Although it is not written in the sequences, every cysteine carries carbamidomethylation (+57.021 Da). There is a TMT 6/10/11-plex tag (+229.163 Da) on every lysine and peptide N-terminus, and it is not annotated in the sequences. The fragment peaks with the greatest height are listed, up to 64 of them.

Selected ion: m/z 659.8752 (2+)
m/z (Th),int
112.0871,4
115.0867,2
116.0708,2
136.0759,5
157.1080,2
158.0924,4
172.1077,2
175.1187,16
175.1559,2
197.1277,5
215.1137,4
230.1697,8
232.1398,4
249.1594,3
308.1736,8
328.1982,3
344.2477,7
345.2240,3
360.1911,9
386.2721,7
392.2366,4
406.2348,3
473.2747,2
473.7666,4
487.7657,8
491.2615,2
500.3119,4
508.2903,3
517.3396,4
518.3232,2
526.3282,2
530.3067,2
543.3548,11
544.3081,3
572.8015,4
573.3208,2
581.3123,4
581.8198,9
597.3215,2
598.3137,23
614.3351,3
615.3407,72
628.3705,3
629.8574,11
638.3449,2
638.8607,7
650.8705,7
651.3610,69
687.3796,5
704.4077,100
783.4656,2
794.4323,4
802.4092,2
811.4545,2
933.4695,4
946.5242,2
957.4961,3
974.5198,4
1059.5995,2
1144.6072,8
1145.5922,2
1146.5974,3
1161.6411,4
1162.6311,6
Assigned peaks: [(175.1187, "y1"), (232.1398, "y2"), (345.2240, "y3"), (508.2903, "y4"), (704.4077, "y6"), (933.4695, "y8"), (386.2721, "b1"), (500.3119, "b2"), (615.3407, "b3"), (811.4545, "b5"), (406.2348, "b5++"), (974.5198, "b6"), (487.7657, "b6++"), (544.3081, "b7++"), (157.1080, "y1-H2O"), (158.0924, "y1-NH3"), (215.1137, "y2-NH3"), (328.1982, "y3-NH3"), (491.2615, "y4-NH3"), (687.3796, "y6-NH3"), (802.4092, "y7-NH3"), (598.3137, "b3-NH3"), (794.4323, "b5-NH3"), (957.4961, "b6-NH3"), (783.4656, "a5"), (946.5242, "a6"), (650.8705, "parent-H2O++"), (651.3610, "parent-NH3++"), (197.1277, "int(PV)"), (360.1911, "int(PVY)"), (473.2747, "int(PVYI)"), (112.0871, "immonium R-NH3"), (136.0759, "immonium Y"), (230.1697, "whole tag")]
Possible peptides:
#1 RNDPVYIGR - 99%
Calculated monoisotopic mass: 1317.7356 Da | Mass error: +0.2 ppm | Bonds covered: 7 of 8 | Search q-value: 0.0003

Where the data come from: Source organism: Gallus gallus. Conditions of this sample: strain: specific-pathogen-free chicken; material: bursa of Fabricius; fraction: 8. Cleavage enzyme: trypsin. Fragmentation by HCD; spectra measured on Q Exactive Plus.